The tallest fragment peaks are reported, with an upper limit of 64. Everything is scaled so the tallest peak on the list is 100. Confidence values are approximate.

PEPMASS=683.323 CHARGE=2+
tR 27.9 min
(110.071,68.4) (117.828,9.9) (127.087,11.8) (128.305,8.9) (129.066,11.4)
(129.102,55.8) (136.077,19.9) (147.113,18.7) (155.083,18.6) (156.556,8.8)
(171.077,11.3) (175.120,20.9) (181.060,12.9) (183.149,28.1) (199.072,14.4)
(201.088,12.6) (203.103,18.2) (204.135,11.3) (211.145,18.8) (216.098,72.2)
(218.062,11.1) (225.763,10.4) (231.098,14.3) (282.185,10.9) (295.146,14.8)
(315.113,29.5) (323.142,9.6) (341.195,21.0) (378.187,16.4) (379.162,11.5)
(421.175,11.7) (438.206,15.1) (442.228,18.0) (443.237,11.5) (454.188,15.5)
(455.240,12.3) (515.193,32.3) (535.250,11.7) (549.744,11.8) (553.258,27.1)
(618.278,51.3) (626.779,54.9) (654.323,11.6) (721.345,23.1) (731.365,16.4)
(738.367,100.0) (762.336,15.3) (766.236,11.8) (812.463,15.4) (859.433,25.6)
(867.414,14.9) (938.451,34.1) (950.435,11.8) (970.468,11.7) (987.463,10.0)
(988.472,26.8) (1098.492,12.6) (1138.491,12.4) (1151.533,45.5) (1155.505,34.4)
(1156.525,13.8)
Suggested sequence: LPGC[Carbamidomethyl]AEPWNHGK
ID confidence: confident, 99%
Elemental formula: C60H88N18O17S
Calculated monoisotopic mass: 1364.6296 Da
Explained intensity: 49%
Bonds covered: 10 of 11
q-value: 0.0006
Protein: Immunoglobulin heavy constant alpha 1 (IGHA1, P01876)
Taxon: Homo sapiens
Specificity: one end was not made by the enzyme
Order not fixed by the main ion series: P7-W8
Explained peaks:
738.367	y6
110.071	imm. H
129.102	y1-H2O
626.779	y11++
1155.505	y10
938.451	y8
515.193	int PGC[Carbamidomethyl]AE
315.113	int PGC[Carbamidomethyl]
183.149	a2
721.345	y6-NH3
341.195	y3
211.145	b2
147.113	y1
155.083	int PG
438.206	y4-NH3
867.414	y7
201.088	int AE
1098.492	y9
455.240	y4
127.087	int PG-CO
549.744	y9++
204.135	y2
218.062	int GC[Carbamidomethyl]

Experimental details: The biological material was derived from Homo sapiens. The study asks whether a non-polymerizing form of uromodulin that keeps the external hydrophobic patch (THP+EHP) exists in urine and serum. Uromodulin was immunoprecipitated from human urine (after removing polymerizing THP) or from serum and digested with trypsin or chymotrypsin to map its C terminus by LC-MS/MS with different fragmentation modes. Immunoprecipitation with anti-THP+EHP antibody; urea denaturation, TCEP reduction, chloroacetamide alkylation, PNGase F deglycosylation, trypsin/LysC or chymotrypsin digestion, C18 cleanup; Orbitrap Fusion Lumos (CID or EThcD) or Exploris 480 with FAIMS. Sample details: material: urine; method: Orbitrap Exploris 480, FAIMS 3 compensation voltages, 180 min gradient. Proteolysis was carried out with trypsin. Fragmentation type: HCD.